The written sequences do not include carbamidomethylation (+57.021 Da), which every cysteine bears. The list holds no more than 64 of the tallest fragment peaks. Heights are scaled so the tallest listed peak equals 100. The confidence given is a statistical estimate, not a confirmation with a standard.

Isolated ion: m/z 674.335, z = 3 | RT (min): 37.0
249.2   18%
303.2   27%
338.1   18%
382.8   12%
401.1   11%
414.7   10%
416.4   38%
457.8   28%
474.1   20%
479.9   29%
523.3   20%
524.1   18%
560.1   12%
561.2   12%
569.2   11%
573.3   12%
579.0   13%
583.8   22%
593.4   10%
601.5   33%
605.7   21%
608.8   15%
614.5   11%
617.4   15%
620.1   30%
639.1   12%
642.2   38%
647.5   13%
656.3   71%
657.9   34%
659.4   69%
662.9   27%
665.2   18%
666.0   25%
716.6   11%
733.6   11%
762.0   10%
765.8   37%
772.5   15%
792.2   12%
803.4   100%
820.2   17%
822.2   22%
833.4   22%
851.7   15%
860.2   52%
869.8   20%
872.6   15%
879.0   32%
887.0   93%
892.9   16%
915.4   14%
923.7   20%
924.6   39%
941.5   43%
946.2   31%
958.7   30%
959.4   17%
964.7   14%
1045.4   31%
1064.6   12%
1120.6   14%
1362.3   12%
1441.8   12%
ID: TFIEEAEGSVGELNELQR
Estimated confidence: very strong
Modified residues: none
Calculated monoisotopic mass: 2019.9749 Da
Cleavages seen: 12 of 17
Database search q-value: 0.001
From protein: carboxypeptidase Taq (Tb11.02.0100, Q386R0)
Residues: 62-79
Measured neutral mass: 2019.983 Da
Explained peaks: 803.4 (b15^2), 887.0 (y16^2), 659.4 (y5), 860.2 (b16^2), 941.5 (y8-17), 416.4 (y3), 765.8 (y14^2), 601.5 (y11^2), 620.1 (b5), 958.7 (y8), 479.9 (y8^2), 303.2 (y2), 666.0 (y12^2), 523.3 (b10-18^2), 249.2 (b2), 820.2 (b7), 772.5 (y6), 964.7 (b9), 1120.6 (b11), 561.2 (b11^2)

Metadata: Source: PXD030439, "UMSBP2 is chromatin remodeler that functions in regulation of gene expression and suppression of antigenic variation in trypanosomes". Source organism: Trypanosoma brucei. Sample conditions: material: cell lysate; treatment: affinity pull-down with TbUMSBP2 bait; extract: high-salt eluate, SDS-PAGE gel band, tryptic digest. The protease used was trypsin. Spectra were acquired by CID fragmentation; the instrument was LTQ Orbitrap. Fragment tolerance: 0.5 m/z.